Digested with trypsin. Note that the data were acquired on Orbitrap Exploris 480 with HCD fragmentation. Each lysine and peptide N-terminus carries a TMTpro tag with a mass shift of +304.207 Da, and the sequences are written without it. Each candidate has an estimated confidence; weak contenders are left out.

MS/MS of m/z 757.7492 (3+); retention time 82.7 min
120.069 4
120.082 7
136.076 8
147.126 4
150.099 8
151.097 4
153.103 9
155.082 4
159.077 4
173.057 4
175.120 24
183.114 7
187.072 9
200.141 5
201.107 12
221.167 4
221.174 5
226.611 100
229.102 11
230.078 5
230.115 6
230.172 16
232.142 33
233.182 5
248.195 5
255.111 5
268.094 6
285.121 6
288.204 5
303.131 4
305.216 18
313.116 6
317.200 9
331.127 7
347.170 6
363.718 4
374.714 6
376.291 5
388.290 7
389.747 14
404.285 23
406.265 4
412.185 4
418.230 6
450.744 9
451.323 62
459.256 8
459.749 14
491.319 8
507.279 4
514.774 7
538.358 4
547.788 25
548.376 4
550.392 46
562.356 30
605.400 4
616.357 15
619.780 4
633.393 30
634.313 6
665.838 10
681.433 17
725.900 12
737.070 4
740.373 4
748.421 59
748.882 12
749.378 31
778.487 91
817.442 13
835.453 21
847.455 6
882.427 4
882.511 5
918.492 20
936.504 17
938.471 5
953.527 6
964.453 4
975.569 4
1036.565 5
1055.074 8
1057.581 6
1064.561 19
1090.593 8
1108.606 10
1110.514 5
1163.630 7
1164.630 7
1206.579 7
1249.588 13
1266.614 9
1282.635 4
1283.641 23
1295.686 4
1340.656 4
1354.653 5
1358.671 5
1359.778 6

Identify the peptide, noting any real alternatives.
#1 VSAADSTQVDGGTPMVK (confidence 99%)

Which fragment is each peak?
451.323 y1, 550.392 y2, 681.433 y3, 778.487 y4, 389.747 y4^2, 1108.606 y8, 404.285 b1, 491.319 b2, 562.356 b3, 633.393 b4, 748.421 b5, 835.453 b6, 936.504 b7, 1064.561 b8, 1163.630 b9, 975.569 y7-H2O, 1090.593 y8-H2O, 817.442 b6-H2O, 918.492 b7-H2O, 376.291 a1, 605.400 a4, 1036.565 a8, 159.077 internal SA, 173.057 internal DG, 187.072 internal AD, 201.107 internal PM-CO, 229.102 internal PM, 230.078 internal DGG, 230.115 internal TQ, 331.127 internal DGGT, 305.216 intact tag, 1164.630 b9+i

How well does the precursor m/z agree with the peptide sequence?
The m/z calculates to 757.7431, so the error is +8.1 ppm.

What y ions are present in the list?
y1, y2, y3, y4 and y8.

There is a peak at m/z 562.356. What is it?
That peak, m/z 562.356, is b3: the first 3 residues (VSA), charge 1+.